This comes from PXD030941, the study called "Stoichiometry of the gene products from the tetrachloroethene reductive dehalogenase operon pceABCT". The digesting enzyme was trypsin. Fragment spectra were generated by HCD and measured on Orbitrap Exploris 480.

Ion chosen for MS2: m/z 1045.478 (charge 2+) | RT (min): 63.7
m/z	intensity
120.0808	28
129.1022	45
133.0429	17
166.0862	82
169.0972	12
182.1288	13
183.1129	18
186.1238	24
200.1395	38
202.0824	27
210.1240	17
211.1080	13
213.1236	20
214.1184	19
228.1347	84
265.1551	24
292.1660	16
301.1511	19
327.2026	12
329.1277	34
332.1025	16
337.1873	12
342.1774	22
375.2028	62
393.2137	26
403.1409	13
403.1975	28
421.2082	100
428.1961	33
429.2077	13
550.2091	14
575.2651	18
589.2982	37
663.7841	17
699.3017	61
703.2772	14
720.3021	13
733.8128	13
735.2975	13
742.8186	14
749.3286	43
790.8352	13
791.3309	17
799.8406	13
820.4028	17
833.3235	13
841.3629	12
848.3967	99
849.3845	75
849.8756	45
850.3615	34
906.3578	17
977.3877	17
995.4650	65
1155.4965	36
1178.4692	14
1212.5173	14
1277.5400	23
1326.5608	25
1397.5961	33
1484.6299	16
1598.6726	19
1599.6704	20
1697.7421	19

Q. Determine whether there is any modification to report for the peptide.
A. Yes. To report: carbamidomethylation on C6 and carbamidomethylation on C9.

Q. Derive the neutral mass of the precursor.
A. Evaluating 2 × (m/z − 1.00728) gives 2088.941 Da.

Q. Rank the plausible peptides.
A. KYEPAC[Carbamidomethyl]VFC[Carbamidomethyl]GNASNVQVF
Chance of being right: 99%
Lower-ranked matches: -

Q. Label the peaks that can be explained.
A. [(120.08, "immonium F"), (133.04, "immonium C(cam)"), (166.09, "y1"), (169.10, "PA internal"), (186.12, "NV-CO internal"), (200.14, "VQ-CO internal"), (202.08, "SN internal"), (214.12, "NV internal"), (228.13, "VQ internal"), (265.16, "y2"), (292.17, "b2"), (301.15, "SNV internal"), (327.20, "VQV internal"), (329.13, "PAC[Carbamidomethyl] internal"), (332.10, "C[Carbamidomethyl]GN internal"), (342.18, "NVQ internal"), (375.20, "y3-H2O"), (393.21, "y3"), (403.14, "C[Carbamidomethyl]GNA internal"), (403.20, "b3-H2O"), (421.21, "b3"), (428.20, "PAC[Carbamidomethyl]V internal"), (429.21, "SNVQ internal"), (575.27, "PAC[Carbamidomethyl]VF internal"), (589.30, "b5"), (663.78, "b11^2"), (699.30, "b12^2"), (733.81, "b13-H2O^2"), (735.30, "PAC[Carbamidomethyl]VFC[Carbamidomethyl] internal"), (742.82, "b13^2"), (749.33, "b6"), (790.84, "b14-H2O^2"), (791.33, "b14-NH3^2"), (799.84, "b14^2"), (820.40, "a7"), (848.40, "b7"), (995.47, "b8"), (1155.50, "b9"), (1212.52, "b10"), (1326.56, "b11"), (1397.60, "b12"), (1484.63, "b13"), (1598.67, "b14"), (1599.67, "b14 iso1"), (1697.74, "b15")]

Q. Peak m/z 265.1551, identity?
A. At m/z 265.1551 the ion is y2, which denotes the last 2 residues (VF), charge 1+.

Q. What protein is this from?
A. AbrB/MazE/SpoVT family DNA-binding domain-containing protein (GQ588_00875, A0A857DGF9), residues 47 to 64.

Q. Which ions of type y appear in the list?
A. y1, y2 and y3.